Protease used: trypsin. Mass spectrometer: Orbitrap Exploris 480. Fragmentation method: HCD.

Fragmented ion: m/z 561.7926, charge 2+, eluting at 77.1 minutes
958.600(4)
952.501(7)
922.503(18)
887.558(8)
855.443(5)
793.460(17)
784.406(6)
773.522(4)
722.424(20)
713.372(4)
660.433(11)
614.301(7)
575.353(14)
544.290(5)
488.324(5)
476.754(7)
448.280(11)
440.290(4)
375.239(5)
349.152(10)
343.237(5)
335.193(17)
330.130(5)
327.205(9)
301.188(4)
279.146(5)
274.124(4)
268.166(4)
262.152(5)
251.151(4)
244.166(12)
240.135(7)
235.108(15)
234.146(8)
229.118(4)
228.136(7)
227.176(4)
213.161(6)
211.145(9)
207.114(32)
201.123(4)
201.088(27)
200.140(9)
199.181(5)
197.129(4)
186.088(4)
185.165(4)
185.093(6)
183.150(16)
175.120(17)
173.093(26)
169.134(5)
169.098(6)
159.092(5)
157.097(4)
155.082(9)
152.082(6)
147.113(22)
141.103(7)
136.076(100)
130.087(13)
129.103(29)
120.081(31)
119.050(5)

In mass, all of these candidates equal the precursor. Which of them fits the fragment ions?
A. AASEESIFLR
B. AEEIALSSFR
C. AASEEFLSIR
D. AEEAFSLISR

D - AEEAFSLISR.

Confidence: secure
Peak identities: 120.081 [imm(F)]; 201.088 [b2]; 173.093 [a2]; 722.424 [y6]; 922.503 [y8]; 175.120 [y1]; 793.460 [y7]; 575.353 [y5]; 330.130 [b3]; 262.152 [y2]; 375.239 [y3]; 488.324 [y4]
Another precursor seems to contribute: YANLVIITSK, charge 2, m/z 561.33; its peaks: 147.113 [y1]; 234.146 [y2]; 235.108 [b2]; 335.193 [y3]; 349.152 [b3]; 448.280 [y4]; 660.433 [y6]; 887.558 [y8]; 958.600 [y9]